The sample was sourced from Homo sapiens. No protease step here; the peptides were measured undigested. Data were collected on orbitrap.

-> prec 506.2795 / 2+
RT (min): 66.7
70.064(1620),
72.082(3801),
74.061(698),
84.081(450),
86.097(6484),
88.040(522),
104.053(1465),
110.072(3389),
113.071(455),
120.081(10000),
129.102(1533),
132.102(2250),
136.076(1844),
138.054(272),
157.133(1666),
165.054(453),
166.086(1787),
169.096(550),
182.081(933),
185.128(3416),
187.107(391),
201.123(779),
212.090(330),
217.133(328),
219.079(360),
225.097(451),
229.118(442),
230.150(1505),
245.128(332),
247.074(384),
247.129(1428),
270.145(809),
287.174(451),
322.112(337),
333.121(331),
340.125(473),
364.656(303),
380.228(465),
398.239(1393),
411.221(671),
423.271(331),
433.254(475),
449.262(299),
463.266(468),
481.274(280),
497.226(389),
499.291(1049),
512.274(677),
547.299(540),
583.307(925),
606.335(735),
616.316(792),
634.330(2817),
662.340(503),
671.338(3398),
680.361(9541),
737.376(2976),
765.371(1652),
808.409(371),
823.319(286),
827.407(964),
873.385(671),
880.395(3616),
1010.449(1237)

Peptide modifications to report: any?
No, nothing to report.

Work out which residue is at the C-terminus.
Residue: tyrosine (Y).

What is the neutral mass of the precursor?
By the relation M = (m/z − 1.00728) × 2, M is 1010.544 Da.

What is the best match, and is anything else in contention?
* LAFPATKTY	0.99

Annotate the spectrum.
  70.064 imm P
  74.061 imm T
  84.081 imm K-NH3
  86.097 imm L/I
  120.081 imm F
  136.076 imm Y
  157.133 a2
  169.096 int PA
  182.081 y1
  185.128 b2
  217.133 int FP-CO
  230.150 int TK
  245.128 int FP
  270.145 int PAT
  398.239 int PATK
  411.221 y3
  512.274 y4
  583.307 y5
  680.361 y6

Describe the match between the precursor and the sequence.
Computed m/z 506.2791, giving +0.8 ppm error.